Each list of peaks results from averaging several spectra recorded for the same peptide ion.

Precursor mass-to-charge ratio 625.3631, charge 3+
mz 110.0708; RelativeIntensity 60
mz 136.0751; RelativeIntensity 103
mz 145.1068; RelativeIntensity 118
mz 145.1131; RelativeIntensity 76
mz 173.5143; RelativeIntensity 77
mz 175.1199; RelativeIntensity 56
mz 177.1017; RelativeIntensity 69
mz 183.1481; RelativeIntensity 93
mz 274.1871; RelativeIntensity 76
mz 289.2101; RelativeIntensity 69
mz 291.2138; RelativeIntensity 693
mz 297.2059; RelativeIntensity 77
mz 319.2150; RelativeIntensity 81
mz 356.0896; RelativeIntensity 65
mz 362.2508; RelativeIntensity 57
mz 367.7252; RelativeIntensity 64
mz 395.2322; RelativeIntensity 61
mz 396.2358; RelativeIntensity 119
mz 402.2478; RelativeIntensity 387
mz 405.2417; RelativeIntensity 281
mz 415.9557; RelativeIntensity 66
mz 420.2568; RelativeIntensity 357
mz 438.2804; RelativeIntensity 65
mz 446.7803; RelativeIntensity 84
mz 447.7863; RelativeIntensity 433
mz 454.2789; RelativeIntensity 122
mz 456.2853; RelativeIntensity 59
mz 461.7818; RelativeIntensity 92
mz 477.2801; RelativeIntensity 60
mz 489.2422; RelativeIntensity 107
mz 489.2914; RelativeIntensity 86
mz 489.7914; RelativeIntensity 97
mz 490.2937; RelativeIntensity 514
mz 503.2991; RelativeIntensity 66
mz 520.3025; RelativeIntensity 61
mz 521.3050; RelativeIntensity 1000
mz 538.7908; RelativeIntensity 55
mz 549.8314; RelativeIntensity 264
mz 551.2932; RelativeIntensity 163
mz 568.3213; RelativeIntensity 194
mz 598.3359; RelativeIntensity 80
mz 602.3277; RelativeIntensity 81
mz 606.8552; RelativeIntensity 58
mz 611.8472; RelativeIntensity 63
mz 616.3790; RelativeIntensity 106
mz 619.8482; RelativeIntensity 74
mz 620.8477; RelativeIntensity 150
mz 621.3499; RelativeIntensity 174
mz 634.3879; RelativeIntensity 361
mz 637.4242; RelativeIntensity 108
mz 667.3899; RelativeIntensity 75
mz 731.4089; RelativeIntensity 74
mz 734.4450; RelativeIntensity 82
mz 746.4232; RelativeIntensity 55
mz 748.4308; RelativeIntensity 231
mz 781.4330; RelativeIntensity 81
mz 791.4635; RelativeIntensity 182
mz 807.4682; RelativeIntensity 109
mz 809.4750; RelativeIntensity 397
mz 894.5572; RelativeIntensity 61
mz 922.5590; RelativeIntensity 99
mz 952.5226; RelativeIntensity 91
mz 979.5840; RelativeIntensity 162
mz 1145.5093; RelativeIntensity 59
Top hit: [iTRAQ4plex]-K[iTRAQ4plex]TFSGIGFNLTEK[iTRAQ4plex]
P(correct): 99%
Other possibilities: none close
Mods: an iTRAQ 4-plex tag on the N-terminus, an iTRAQ 4-plex tag on K1 and an iTRAQ 4-plex tag on K13
Monoisotopic mass: 1873.0675 Da
Matched intensity: 63%
Residues the ladder does not order: K1-G5
Fragment assignments:
521.3050,y3
291.2138,y1
490.2937,b7++
809.4750,b5
402.2478,y2-H2O
634.3879,y4
420.2568,y2
405.2417,b5++
748.4308,y5
791.4635,b5-H2O
621.3499,b9++ iso1
979.5840,b7
620.8477,b9++
396.2358,b5-H2O++
145.1068,tag ion
637.4242,a3
616.3790,y4-H2O
922.5590,b6
461.7818,b6++
952.5226,y7
734.4450,b4-H2O
274.1871,y1-NH3
731.4089,y5-NH3
503.2991,y3-H2O
367.7252,b4-H2O++
611.8472,b9-H2O++
894.5572,a6

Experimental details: This sample is of Plasmodium falciparum origin. Acquired with HCD fragmentation.